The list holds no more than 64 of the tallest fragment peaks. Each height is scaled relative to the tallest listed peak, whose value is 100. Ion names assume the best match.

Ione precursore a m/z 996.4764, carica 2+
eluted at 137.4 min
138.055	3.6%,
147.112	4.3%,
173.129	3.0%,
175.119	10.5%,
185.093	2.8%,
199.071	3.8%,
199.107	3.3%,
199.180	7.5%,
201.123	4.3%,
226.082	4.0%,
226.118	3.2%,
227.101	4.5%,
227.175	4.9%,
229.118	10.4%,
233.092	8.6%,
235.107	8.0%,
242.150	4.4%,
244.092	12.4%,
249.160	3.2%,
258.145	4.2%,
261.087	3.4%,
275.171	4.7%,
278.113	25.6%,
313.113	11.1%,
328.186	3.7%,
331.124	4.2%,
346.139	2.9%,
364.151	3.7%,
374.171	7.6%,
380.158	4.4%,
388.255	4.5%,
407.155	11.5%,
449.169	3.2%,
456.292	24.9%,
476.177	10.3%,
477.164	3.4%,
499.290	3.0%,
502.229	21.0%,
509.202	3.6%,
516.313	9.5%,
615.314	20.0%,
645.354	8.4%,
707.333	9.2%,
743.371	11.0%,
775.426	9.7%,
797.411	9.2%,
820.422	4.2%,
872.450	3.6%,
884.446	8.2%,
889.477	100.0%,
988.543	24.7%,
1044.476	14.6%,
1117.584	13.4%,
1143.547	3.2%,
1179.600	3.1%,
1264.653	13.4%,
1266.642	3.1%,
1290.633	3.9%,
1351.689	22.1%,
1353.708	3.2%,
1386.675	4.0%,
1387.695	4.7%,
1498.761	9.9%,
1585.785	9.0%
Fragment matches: 147.11 (y1), 275.17 (y2), 388.26 (y3), 516.31 (y4), 645.35 (y5), 889.48 (y7), 988.54 (y8), 1117.58 (y9), 1264.65 (y10), 1351.69 (y11), 1498.76 (y12), 1585.79 (y13), 278.11 (b2), 407.16 (b3), 258.15 (y2-NH3), 499.29 (y4-NH3), 872.45 (y7-NH3), 261.09 (b2-NH3), 476.18 (b4-H2O), 477.16 (b4-NH3), 201.12 (internal EV-CO), 226.08 (internal NE-H2O), 229.12 (internal EV), 235.11 (internal SF), 242.15 (internal QI), 244.09 (internal NE), 313.11 (internal NES-H2O), 331.12 (internal NES), 346.14 (internal ESF-H2O), 364.15 (internal ESF), 374.17 (internal PFE), 502.23 (internal PFEQ), 615.31 (internal PFEQI), 743.37 (internal PFEQIQ)
Hits:
1. YNESFSFEVPFEQIQK [99%]
PTMs: none | Calculated mass: 1990.9313 Da | Explained intensity: 70% | Source protein: Synaptotagmin-1 (Syt1, P46096) | Protein's organism: Mus musculus | Peptide ends: one end was not made by the enzyme | Stretches of unproven order: Y1-N2, P10-F11

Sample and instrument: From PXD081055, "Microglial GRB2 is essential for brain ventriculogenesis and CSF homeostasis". Sample organism: Mus musculus. The sample: material: whole brain; genotype: wild type (Grb2 fl/fl control). The digesting enzyme was trypsin. These are HCD spectra acquired on Q Exactive Plus.